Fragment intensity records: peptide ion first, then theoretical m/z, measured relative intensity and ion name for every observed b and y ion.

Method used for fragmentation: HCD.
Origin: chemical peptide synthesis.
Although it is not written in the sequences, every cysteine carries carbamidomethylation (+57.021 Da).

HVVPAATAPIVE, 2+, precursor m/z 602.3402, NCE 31
(148.060, 100) [y1]
(237.135, 5) [b2]
(247.129, 52) [y2]
(336.203, 20) [b3]
(338.692, 8) [b7++]
(374.211, 42) [b8++]
(422.737, 36) [b9++]
(457.266, 37) [y4]
(479.279, 4) [b10++]
(528.303, 25) [y5]
(528.814, 15) [b11++]
(575.330, 10) [b6]
(676.378, 9) [b7]
(747.415, 95) [b8]
(844.468, 5) [b9]
(957.552, 48) [b10]
(1056.620, 9) [b11]

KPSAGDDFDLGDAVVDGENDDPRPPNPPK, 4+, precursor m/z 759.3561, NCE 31
(147.113, 3) [y1]
(171.113, 5) [y3++]
(226.155, 7) [b2]
(244.166, 15) [y2]
(341.218, 68) [y3]
(384.224, 3) [b4]
(441.246, 2) [b5]
(451.764, 37) [y8++]
(455.261, 1) [y4]
(467.201, 12) [b9++]
(509.277, 2) [y9++]
(523.743, 6) [b10++]
(552.254, 3) [b11++]
(556.273, 6) [b6]
(609.767, 20) [b12++]
(623.812, 9) [y11++]
(645.286, 11) [b13++]
(649.367, 18) [y6]
(671.299, 17) [b7]
(688.334, 4) [y12++]
(694.820, 2) [b14++]
(716.844, 33) [y13++]
(774.358, 50) [y14++]
(805.468, 3) [y7]
(818.368, 10) [b8]
(823.892, 68) [y15++]
(873.426, 17) [y16++]
(902.521, 100) [y8]
(908.945, 5) [y17++]
(933.395, 66) [b9]
(966.458, 2) [y18++]
(994.969, 5) [y19++]
(1017.548, 5) [y9]
(1046.479, 11) [b10]
(1103.500, 6) [b11]
(1132.575, 4) [y10]
(1218.527, 12) [b12]
(1246.617, 5) [y11]
(1289.564, 23) [b13]
(1290.578, 16) [b25++]
(1388.633, 5) [b14]
(1432.682, 3) [y13]
(1547.708, 2) [y14]

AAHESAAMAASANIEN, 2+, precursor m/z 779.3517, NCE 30
(133.061, 52) [y1]
(262.103, 38) [y2]
(409.183, 19) [b4]
(420.687, 62) [b9++]
(456.206, 39) [b10++]
(499.722, 24) [b11++]
(560.267, 21) [y5]
(567.252, 22) [b6]
(638.289, 62) [b7]
(648.804, 51) [b14++]
(769.330, 78) [b8]
(840.367, 95) [b9]
(911.404, 100) [b10]
(998.436, 23) [b11]
(1183.516, 50) [b13]
(1296.600, 22) [b14]